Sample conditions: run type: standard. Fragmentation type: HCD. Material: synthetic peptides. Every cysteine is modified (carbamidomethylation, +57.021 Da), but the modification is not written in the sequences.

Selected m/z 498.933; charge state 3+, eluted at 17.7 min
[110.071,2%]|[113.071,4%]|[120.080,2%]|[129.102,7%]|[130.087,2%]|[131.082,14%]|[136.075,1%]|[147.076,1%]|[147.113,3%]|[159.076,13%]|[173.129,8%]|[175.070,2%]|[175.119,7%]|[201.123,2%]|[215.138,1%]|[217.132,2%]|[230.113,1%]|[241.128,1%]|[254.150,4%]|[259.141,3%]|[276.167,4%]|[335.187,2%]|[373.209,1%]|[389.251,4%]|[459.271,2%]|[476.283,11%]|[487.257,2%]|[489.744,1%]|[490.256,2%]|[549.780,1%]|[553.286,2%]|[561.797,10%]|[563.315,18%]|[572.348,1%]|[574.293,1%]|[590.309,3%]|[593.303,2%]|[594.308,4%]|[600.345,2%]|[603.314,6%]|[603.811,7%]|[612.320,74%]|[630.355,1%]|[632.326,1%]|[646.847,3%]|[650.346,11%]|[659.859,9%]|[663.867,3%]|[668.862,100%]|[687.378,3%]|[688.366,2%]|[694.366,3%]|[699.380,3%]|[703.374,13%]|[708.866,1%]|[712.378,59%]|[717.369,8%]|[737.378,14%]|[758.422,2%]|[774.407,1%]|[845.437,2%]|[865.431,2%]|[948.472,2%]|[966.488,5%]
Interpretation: ASLTRTQSSSSLTR [0.99]
Monoisotopic mass: 1493.7798 Da
Explained intensity: 84%
Precursor neutral mass: 1493.777 Da
Order not fixed by the main ion series: none
Fragment assignments: [(668.862, "y12(2+)"), (612.320, "y11(2+)"), (712.378, "y13(2+)"), (563.315, "y5"), (131.082, "a2"), (737.378, "y7"), (159.076, "b2"), (703.374, "y13-H2O(2+)"), (650.346, "y6"), (476.283, "y4"), (561.797, "y10(2+)"), (659.859, "y12-H2O(2+)"), (173.129, "int. SL-CO"), (603.811, "y11-NH3(2+)"), (175.119, "y1"), (603.314, "y11-H2O(2+)"), (966.488, "y9"), (389.251, "y3"), (254.150, "b3-H2O"), (276.167, "y2"), (259.141, "y2-NH3"), (758.422, "b7"), (201.123, "int. SL"), (948.472, "y9-H2O"), (175.070, "int. SS"), (553.286, "y10-NH3(2+)"), (865.431, "y8"), (215.138, "int. LT"), (230.113, "int. TQ"), (373.209, "b4"), (147.076, "int. SS-CO"), (630.355, "b6")]